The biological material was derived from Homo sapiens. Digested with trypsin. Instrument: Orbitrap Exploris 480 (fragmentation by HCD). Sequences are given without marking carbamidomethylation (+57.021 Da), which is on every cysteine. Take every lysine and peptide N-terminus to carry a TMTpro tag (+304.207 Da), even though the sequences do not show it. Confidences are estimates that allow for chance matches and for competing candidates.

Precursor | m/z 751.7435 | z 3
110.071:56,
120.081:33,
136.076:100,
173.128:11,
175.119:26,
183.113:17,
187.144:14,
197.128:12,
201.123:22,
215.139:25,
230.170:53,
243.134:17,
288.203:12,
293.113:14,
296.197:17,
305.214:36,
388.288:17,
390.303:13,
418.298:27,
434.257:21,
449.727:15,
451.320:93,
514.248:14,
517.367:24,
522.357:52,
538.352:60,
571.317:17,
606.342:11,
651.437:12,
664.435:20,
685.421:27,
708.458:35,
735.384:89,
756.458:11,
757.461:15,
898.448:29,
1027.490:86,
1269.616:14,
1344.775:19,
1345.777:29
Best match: EATEYEIELYGISK
P(correct): 99%
Mods: only the fixed ones | Formula: C90[13C]14H163N17[15N]4O33 | Precursor error: +0.6 ppm | Backbone bonds with an ion: 10 of 13 | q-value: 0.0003 | Organism: Homo sapiens | Observed mass: 2252.209 Da | Order not fixed by the main ion series: A2-T3, I7-E8, L9-Y10
Matched peaks: 136.076 imm(Y); 173.128 int IS-CO; 183.113 int IS-H2O; 201.123 int IS; 215.139 int EI-CO; 243.134 int EI; 293.113 int EY; 305.214 intact tag; 434.257 b1; 451.320 y1; 538.352 y2; 606.342 b3; 651.437 y3; 708.458 y4; 735.384 b4; 898.448 b5; 1027.490 b6; 1269.616 b8